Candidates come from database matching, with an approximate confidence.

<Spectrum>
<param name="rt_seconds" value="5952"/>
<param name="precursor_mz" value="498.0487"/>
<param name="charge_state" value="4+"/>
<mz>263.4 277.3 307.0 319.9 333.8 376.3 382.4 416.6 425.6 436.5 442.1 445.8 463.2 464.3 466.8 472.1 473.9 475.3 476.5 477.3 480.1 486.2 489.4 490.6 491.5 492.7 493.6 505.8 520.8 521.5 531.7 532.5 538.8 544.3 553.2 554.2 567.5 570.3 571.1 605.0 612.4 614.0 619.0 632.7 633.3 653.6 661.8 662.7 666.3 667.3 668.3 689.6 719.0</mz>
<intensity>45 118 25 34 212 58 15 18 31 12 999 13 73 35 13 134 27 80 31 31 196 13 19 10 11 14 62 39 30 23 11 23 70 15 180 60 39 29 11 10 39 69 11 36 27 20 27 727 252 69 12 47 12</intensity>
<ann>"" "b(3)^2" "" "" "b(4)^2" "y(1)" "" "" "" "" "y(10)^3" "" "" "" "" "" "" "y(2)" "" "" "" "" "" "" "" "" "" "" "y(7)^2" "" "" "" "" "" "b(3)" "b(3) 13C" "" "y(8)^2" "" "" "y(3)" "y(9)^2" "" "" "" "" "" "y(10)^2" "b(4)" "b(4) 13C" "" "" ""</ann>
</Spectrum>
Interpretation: [TMT6plex]-EGHLPSVLAMIHVK[TMT6plex] (very high, 99%)
Formula: C85[13C]8H155N21[15N]2O22S | Precursor error: +0.5 ppm | Explained intensity: 69% | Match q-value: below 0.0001 | Precursor neutral mass: 1988.166 Da | Stretches of unproven order: E1-H3, L8-I11

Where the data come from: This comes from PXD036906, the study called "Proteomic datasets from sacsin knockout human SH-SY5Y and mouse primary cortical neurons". The biological source of the sample is Mus musculus. Peptides were produced with trypsin as the protease. Fragmentation type: CID. Low-resolution MS/MS; allow 0.5 m/z on fragment masses.